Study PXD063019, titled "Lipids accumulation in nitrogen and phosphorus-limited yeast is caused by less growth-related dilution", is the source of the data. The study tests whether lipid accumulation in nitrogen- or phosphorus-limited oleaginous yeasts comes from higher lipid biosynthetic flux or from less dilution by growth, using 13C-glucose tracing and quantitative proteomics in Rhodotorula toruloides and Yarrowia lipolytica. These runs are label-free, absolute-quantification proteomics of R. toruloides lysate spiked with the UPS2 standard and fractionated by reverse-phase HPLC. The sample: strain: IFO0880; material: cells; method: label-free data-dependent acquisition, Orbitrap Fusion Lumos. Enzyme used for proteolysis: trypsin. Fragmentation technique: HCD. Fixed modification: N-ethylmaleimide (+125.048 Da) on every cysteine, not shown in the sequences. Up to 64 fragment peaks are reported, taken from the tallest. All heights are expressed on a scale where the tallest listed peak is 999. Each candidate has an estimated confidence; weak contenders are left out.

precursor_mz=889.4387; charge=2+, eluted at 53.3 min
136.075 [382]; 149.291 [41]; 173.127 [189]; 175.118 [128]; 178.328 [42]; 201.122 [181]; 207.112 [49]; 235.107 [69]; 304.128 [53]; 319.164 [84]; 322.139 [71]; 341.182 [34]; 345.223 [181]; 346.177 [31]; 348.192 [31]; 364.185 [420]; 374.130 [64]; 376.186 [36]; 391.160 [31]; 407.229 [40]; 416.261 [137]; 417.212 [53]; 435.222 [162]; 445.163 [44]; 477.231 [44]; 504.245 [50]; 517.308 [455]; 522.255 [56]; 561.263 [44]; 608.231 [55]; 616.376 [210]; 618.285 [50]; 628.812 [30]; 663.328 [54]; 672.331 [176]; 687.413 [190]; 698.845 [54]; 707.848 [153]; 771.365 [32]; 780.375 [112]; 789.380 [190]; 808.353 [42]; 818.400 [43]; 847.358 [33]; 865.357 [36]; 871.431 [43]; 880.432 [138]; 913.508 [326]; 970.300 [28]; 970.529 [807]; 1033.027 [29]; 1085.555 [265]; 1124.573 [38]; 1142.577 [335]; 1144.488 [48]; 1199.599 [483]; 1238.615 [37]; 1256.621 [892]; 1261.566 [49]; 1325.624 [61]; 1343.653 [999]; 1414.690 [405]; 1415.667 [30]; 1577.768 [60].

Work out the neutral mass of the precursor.
Neutral mass: 1776.863 Da; formula: (m/z − 1.00728) × 2.

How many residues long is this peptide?
19 residues in total.

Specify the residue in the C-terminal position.
The residue is arginine (R).

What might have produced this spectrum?
1) SLYASGGGDGPEAVTAGIR	99%

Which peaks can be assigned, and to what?
immonium Y (136.075) | a2 (173.127) | y1 (175.118) | b2 (201.122) | internal-YA-CO (207.112) | internal-YA (235.107) | internal-YAS-H2O (304.128) | internal-YAS (322.139) | y3 (345.223) | b3-H2O (346.177) | internal-LYA (348.192) | b3 (364.185) | a4 (407.229) | y4 (416.261) | b4-H2O (417.212) | b4 (435.222) | b5-H2O (504.245) | y5 (517.308) | b5 (522.255) | b6-H2O (561.263) | y6 (616.376) | b7-H2O (618.285) | y14²⁺ (628.812) | y15-H2O²⁺ (663.328) | y15²⁺ (672.331) | y7 (687.413) | y16-H2O²⁺ (698.845) | y16²⁺ (707.848) | y17-H2O²⁺ (780.375) | y17²⁺ (789.380) | b9 (808.353) | b10-H2O (847.358) | parent-H2O²⁺ (880.432) | y9 (913.508) | y10 (970.529) | y11 (1085.555) | y12-H2O (1124.573) | y12 (1142.577) | b13-H2O (1144.488) | y13 (1199.599) | y14-H2O (1238.615) | y14 (1256.621) | b14 (1261.566) | y15 (1343.653) | y16 (1414.690)